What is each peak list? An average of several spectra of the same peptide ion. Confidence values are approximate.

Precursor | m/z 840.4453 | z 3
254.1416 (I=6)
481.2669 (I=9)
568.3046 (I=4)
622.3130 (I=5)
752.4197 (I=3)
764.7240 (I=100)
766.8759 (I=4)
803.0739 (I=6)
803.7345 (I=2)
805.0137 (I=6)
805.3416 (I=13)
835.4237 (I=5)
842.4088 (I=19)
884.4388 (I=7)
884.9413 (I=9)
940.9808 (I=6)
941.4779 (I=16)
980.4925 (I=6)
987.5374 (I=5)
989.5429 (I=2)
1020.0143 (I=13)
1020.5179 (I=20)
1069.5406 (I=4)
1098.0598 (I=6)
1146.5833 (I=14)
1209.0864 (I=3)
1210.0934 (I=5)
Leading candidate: LNPGVSALSNSQHVQPTNVTTNLK [good]
Molecular formula: C107H179N33O37; Matched intensity: 72%; Backbone bonds with an ion: 8 of 23
Explained peaks:
254.1416 (I=6) int PGV
481.2669 (I=9) b5
568.3046 (I=4) b6
622.3130 (I=5) b7-NH3
752.4197 (I=3) b8
764.7240 (I=100) y22+++
766.8759 (I=4) b15++
803.0739 (I=6) ?
803.7345 (I=2) ?
805.0137 (I=6) ?
805.3416 (I=13) ?
835.4237 (I=5) ?
842.4088 (I=19) ?
884.4388 (I=7) y16++
884.9413 (I=9) y16++ 13C
940.9808 (I=6) y17++
941.4779 (I=16) ?
980.4925 (I=6) ?
987.5374 (I=5) y9
989.5429 (I=2) ?
1020.0143 (I=13) y19++
1020.5179 (I=20) y19++ 13C
1069.5406 (I=4) y20++
1098.0598 (I=6) y21++
1146.5833 (I=14) y22++
1209.0864 (I=3) ?
1210.0934 (I=5) ?

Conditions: The sample comes from Zea mays. The method of fragmentation was CID.